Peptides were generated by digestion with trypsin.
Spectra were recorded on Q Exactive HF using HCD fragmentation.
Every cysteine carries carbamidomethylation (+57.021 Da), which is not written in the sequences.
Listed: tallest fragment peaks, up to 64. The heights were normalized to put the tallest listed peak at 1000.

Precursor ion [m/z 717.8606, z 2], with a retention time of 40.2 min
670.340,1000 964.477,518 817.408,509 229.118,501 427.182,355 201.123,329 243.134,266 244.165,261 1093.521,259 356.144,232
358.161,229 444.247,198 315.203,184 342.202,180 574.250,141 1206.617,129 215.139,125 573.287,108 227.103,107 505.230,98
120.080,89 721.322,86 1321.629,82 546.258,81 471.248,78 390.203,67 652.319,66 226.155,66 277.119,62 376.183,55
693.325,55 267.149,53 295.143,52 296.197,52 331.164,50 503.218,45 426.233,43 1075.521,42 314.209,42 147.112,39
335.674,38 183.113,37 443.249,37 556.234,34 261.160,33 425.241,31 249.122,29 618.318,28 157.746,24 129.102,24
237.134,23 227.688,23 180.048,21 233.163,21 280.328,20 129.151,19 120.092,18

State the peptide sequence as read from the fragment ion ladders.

Converting the precursor at m/z 717.8606 (2+) to neutral mass gives 1433.707 Da.

In the y series, reading runs from the C-terminus and begins at water plus a proton (19.018):
y1 147.112: +128.094 = K
y2 244.165: +97.053 = P
y3 315.203: +71.038 = A
y4 444.247: +129.044 = E
y5 573.287: +129.040 = E
y6 670.340: +97.053 = P
y7 817.408: +147.068 = F
y8 964.477: +147.069 = F
y9 1093.521: +129.044 = E
y11 1321.629: +228.108 = a gap that may be D + L/I, or E + V, or M + P (this step gives no order)
Gap between the last y ion and the whole peptide (MH+): 113.08 = L/I

The b series is read from the N-terminus and starts from a proton (1.007):
b2 229.118: +228.111 = a gap that may be D + L/I, or E + V, or M + P (this step gives no order)
b3 342.202: +113.084 = L/I
b4 471.248: +129.046 = E
b5 618.318: +147.070 = F

Across the two ladders, b 229.118 to the complement of y 1321.629: 115.03 = D

Assigned peptide IDLEFFPEEAPK, theoretical mass 1433.708 Da. The steps do not tell L from I, so the letters chosen there are not shown by the ladders.

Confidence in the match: very high, 99%
What each peak is: 120.080 [imm F] | 129.102 [y_1-H2O] | 147.112 [y_1] | 201.123 [a_2] | 215.139 [internal LE-CO] | 226.155 [y_2-H2O] | 227.103 [internal PE] | 229.118 [b_2] | 243.134 [internal LE] | 244.165 [y_2] | 249.122 [internal EF-CO] | 267.149 [internal FF-CO] | 277.119 [internal EF] | 295.143 [internal FF] | 314.209 [a_3] | 315.203 [y_3] | 335.674 [y_6 2+] | 342.202 [b_3] | 356.144 [internal PEE] | 358.161 [internal DLE] | 390.203 [internal LEF] | 426.233 [y_4-H2O] | 427.182 [internal PEEA] | 443.249 [a_4] | 444.247 [y_4] | 471.248 [b_4] | 505.230 [internal DLEF] | 573.287 [y_5] | 618.318 [b_5] | 670.340 [y_6] | 817.408 [y_7] | 964.477 [y_8] | 1093.521 [y_9] | 1321.629 [y_11]